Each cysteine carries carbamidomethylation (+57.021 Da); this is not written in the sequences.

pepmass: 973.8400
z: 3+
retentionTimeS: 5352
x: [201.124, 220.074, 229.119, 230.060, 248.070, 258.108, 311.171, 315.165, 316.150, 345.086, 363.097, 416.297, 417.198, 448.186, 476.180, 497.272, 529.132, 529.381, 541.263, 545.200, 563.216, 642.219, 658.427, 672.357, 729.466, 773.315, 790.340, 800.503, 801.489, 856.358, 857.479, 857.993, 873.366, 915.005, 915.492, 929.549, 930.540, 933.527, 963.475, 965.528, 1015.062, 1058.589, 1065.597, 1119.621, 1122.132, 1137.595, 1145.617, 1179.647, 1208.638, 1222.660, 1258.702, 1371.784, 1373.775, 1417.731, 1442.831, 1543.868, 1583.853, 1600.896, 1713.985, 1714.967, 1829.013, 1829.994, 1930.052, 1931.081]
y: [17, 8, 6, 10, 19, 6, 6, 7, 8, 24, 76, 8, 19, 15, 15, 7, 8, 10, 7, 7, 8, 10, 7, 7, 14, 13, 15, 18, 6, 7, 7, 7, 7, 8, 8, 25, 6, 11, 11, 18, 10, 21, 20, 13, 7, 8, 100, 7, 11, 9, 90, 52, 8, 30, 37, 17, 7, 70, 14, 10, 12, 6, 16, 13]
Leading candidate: CSDLSNLTVTDIGTAIISEEAAELLKR
Reliability: firm
Elemental formula: C123H211N33O46S
Calculated mass: 2918.4907 Da
Precursor error: +2.6 ppm
Share of listed intensity explained: 80%
Backbone bonds with an ion: 23 of 26
Residues the ladder does not order: C1-S2, L25-R27
Peak identities: 201.124: int. LS | 220.074: a2 | 229.119: int. DL | 230.060: b2-H2O | 248.070: b2 | 315.165: int. LSN | 316.150: int. SDL | 345.086: b3-H2O | 363.097: b3 | 416.297: y3 | 417.198: int. TVTD | 448.186: a4 | 476.180: b4 | 529.381: y4 | 545.200: b5-H2O | 563.216: b5 | 658.427: y5 | 729.466: y6 | 773.315: b7-NH3 | 790.340: b7 | 800.503: y7 | 857.479: y16²⁺ | 873.366: b8-H2O | 915.005: y17²⁺ | 929.549: y8 | 965.528: y18²⁺ | 1015.062: y19²⁺ | 1058.589: y9 | 1065.597: y20²⁺ | 1122.132: y21²⁺ | 1145.617: y10 | 1222.660: y23²⁺ | 1258.702: y11 | 1371.784: y12 | 1442.831: y13 | 1543.868: y14 | 1583.853: y15-NH3 | 1600.896: y15 | 1713.985: y16 | 1829.013: y17 | 1930.052: y18

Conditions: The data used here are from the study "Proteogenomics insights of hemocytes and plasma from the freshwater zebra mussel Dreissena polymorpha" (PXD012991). The sample under study is from Dreissena polymorpha. Proteolytic enzyme: trypsin. Spectra from Q Exactive.